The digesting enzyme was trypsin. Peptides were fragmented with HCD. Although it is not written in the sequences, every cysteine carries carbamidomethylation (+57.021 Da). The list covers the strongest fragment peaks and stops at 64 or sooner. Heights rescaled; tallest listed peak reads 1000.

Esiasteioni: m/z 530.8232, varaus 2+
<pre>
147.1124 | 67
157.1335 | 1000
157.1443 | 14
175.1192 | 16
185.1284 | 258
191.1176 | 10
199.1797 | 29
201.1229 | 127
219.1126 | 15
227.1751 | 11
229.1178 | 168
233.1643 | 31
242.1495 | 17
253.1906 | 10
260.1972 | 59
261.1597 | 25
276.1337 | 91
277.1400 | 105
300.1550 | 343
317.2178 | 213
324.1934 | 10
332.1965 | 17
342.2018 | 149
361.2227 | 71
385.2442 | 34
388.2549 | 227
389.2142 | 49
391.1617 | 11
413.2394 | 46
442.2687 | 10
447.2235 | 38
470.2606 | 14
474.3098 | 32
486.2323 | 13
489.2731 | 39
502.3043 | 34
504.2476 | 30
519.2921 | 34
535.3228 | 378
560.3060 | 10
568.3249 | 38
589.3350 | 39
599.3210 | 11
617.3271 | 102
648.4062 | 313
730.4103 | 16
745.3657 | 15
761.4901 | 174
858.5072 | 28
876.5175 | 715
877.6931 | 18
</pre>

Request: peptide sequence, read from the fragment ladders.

The uncharged mass of the precursor at m/z 530.8232 (2+) is 1059.632 Da.

The y series goes from the C-terminus, and its starting value is water plus a proton (19.018):
y1 147.1124: +128.0946 = K
y2 260.1972: +113.0848 = L/I
y3 317.2178: +57.0206 = G
y4 388.2549: +71.0371 = A
y5 535.3228: +147.0679 = F
y6 648.4062: +113.0834 = L/I
y7 761.4901: +113.0839 = L/I
y8 876.5175: +115.0274 = D
Spacing between the final y ion and MH+: 184.12 = a gap that could be A + L/I

b series read N-terminus first; origin at a proton (1.007):
b2 185.1284: +184.1211 = a gap that could be A + L/I
b3 300.1550: +115.0266 = D
b4 413.2394: +113.0844 = L/I

Putting the steps together: [184.1211]DLLFAGLK. This is not a full sequence. Read L as L or I.

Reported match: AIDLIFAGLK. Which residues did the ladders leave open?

AI accounts for the 184.1211 gap (calc. 184.121).
Whole peptide: calculated 1059.633 Da, measured 1059.632.

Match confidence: very high
Marked peaks: y1+ +K at 147.11; y2+ +L at 260.20; y3+ +G at 317.22; y4+ +A at 388.25; y5+ +F at 535.32; y6+ +I at 648.41; y7+ +L at 761.49; y8+ +D at 876.52; b2+ +AI at 185.13; b3+ +D at 300.16; b4+ +L at 413.24; y8-H2O+ at 858.51; a2+ at 157.13; a4+ at 385.24; int. FA-CO at 191.12; int. LI-CO at 199.18; int. ID-CO at 201.12; int. FA at 219.11; int. LI at 227.18; int. ID at 229.12; int. IF-CO at 233.16; int. AGL at 242.15; int. IF at 261.16; int. FAG at 276.13; int. IFA at 332.20; int. IDL at 342.20; int. DLIF at 489.27